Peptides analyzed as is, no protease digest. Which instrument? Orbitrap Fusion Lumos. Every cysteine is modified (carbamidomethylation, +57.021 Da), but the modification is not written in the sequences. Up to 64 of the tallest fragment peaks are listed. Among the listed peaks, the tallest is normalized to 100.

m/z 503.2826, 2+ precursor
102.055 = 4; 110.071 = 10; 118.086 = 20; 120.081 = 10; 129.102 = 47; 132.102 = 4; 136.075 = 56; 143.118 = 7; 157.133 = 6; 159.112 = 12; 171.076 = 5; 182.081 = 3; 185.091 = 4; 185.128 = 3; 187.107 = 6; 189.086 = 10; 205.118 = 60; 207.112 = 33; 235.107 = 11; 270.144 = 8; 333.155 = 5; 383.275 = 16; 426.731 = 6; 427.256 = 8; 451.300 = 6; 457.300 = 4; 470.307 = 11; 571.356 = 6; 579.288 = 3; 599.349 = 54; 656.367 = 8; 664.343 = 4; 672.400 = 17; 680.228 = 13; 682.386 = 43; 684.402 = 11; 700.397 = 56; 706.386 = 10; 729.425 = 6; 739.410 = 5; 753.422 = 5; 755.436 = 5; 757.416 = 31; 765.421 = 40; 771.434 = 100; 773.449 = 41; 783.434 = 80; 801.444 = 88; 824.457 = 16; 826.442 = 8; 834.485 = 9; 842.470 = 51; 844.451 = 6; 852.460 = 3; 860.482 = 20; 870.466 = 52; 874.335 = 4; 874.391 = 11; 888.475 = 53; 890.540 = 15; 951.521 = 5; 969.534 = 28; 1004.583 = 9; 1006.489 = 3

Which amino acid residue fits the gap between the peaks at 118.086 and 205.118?
For a gap of 87.032, the match is serine (S), with residue mass 87.032.

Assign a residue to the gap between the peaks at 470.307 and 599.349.
The interval measures 129.042 and matches glutamate (E), residue mass 129.043.

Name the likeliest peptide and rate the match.
1. RLISETTSV: 0.99

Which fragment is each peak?
118.086  y(1)
205.118  y(2)
383.275  b(3)
470.307  b(4)
599.349  b(5)
700.397  b(6)
801.444  b(7)
888.475  b(8)
187.107  y(2)-H2O
682.386  b(6)-H2O
783.434  b(7)-H2O
870.466  b(8)-H2O
571.356  a(5)
672.400  a(6)
773.449  a(7)
860.482  a(8)
171.076  int TS-H2O
189.086  int TS
102.055  imm(E)

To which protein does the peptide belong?
3-ketodihydrosphingosine reductase (KDSR, Q06136, Homo sapiens), residues 236 to 244.

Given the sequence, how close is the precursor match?
Using the theoretical m/z of 503.2824, one obtains an error of +0.4 ppm.